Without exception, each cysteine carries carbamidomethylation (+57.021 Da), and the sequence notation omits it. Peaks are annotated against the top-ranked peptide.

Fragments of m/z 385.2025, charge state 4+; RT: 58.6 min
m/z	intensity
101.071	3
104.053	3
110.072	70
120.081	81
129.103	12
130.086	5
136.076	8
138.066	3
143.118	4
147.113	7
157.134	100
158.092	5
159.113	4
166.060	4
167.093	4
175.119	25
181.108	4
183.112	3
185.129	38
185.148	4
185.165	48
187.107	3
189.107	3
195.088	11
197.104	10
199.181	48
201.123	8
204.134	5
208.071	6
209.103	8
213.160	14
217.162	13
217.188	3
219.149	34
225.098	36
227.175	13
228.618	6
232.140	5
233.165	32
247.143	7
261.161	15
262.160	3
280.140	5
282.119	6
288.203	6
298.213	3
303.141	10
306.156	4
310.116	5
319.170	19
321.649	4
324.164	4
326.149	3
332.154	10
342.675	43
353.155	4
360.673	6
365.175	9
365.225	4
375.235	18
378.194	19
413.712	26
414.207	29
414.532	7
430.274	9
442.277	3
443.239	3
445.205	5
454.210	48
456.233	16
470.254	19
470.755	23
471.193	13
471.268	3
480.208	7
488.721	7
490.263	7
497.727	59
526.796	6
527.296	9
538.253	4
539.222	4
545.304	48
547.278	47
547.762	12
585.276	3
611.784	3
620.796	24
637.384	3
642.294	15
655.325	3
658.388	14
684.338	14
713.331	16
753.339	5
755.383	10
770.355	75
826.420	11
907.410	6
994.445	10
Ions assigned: 175.12 y(1) +R; 232.14 y(2) +G; 319.17 y(3) +S; 456.23 y(4) +H; 228.62 y(4)²⁺; 585.28 y(5) +E; 642.29 y(6) +G; 321.65 y(6)²⁺; 713.33 y(7) +A; 770.36 y(8) +G; 907.41 y(9) +H; 454.21 y(9)²⁺; 303.14 y(9)³⁺; 994.45 y(10) +S; 497.73 y(10)²⁺; 332.15 y(10)³⁺; 365.18 y(11)³⁺ +V; 620.80 y(12)²⁺ +F; 185.13 b(2) +AL; 298.21 b(3) +I; 158.09 y(1)-NH3; 753.34 y(8)-NH3; 445.21 y(9)-H2O²⁺; 488.72 y(10)-H2O²⁺; 538.25 y(11)-H2O²⁺; 611.78 y(12)-H2O²⁺; 157.13 a(2); 159.11 VS-CO internal; 167.09 HG-CO internal; 187.11 VS internal; 195.09 HG internal; 197.10 SH-CO internal; 199.18 LI-CO internal; 219.15 FV-CO internal; 225.10 SH internal; 227.18 LI internal; 233.17 IF-CO internal; 247.14 FV internal; 261.16 IF internal; 282.12 SHG internal; 306.16 VSH-H2O internal; 324.16 VSH internal; 353.16 SHGA internal; 110.07 immonium H; 120.08 immonium F
Best candidate: ALIFVSHGAGEHSGR, 99%
Modified residues: none
Molecular formula: C67H104N22O20
Monoisotopic mass: 1536.7797 Da
Precursor mass error: +0.8 ppm
Bonds covered: 13 of 14
Precursor neutral mass: 1536.781 Da

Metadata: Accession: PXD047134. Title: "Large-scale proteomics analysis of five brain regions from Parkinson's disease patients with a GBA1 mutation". Origin (species): Homo sapiens. Tissue lysed in 5% SDS, S-Trap digestion with trypsin, nanoUPLC C18 (T3 HSS) 150 min gradient, Q Exactive HFX, data-dependent acquisition Top20. Conditions of this sample: material: brain tissue; clinical group: idiopathic Parkinson's disease. Digestion of the proteins employed trypsin. Tandem mass spectra were obtained by HCD.